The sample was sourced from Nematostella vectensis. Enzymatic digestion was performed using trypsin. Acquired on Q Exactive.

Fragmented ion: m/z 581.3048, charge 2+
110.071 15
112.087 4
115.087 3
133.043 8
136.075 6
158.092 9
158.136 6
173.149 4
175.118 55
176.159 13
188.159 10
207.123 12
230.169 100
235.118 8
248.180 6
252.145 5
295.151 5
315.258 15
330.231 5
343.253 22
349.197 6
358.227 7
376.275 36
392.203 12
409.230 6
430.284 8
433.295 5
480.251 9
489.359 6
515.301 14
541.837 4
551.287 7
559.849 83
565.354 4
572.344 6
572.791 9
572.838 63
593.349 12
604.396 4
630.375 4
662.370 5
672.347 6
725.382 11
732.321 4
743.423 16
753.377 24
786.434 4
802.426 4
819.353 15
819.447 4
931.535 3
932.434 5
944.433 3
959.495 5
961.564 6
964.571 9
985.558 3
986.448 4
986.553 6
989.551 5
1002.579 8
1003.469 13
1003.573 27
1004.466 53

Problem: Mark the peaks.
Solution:
* 175.118 = y1
* 409.230 = y3
* 732.321 = y5
* 819.353 = y6
* 343.253 = b1
* 430.284 = b2
* 593.349 = b3
* 753.377 = b4
* 158.092 = y1-NH3
* 295.151 = y2-NH3
* 392.203 = y3-NH3
* 315.258 = a1
* 565.354 = a3
* 725.382 = a4
* 572.791 = prec-NH3^2
* 110.071 = immonium H
* 112.087 = immonium R-NH3
* 133.043 = immonium C(cam)
* 136.075 = immonium Y
* 230.169 = whole tag

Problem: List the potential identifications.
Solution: (tmt)-LSYC(cam)PHR - 0.95

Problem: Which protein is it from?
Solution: Glycine N-methyltransferase (NEMVEDRAFT_v1g173936, A7SSQ7), residues 241 to 247.

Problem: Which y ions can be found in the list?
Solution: y1, y3, y5 and y6.